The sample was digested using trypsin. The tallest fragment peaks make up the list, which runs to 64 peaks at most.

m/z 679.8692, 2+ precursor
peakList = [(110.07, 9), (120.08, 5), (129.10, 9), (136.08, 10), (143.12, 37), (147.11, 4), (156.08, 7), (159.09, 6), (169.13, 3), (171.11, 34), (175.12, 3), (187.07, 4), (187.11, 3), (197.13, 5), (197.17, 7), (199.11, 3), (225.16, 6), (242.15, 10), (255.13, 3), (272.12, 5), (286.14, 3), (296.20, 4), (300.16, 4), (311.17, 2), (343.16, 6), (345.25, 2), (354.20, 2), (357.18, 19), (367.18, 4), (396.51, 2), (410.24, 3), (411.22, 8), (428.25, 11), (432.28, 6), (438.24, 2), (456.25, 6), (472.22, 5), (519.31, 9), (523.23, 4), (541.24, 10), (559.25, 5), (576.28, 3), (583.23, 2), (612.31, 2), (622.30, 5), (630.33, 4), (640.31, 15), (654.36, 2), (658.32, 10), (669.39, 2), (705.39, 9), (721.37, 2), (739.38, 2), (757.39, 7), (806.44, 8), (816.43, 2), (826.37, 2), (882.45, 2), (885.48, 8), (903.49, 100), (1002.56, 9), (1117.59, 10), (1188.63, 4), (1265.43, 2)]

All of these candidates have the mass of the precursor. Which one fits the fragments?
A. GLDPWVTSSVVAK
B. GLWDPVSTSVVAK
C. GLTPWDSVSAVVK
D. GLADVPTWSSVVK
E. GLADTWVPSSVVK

D, i.e. GLADVPTWSSVVK. The number of matched b and y ions is 4 for A, 5 for B, 4 for C, 14 for D and 10 for E.

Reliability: 0.99
Matched peaks:
147.11 → y1
345.25 → y3
432.28 → y4
519.31 → y5
705.39 → y6
806.44 → y7
903.49 → y8
1002.56 → y9
1117.59 → y10
1188.63 → y11
171.11 → b2
242.15 → b3
357.18 → b4
456.25 → b5
129.10 → y1-H2O
885.48 → y8-H2O
438.24 → b5-H2O
143.12 → a2
428.25 → a5
169.13 → VP-CO internal
187.07 → AD internal
187.11 → SV internal
197.13 → VP internal
199.11 → PT internal
286.14 → ADV internal
300.16 → LAD internal
472.22 → PTWS internal
559.25 → PTWSS internal
658.32 → PTWSSV internal
159.09 → Imm-W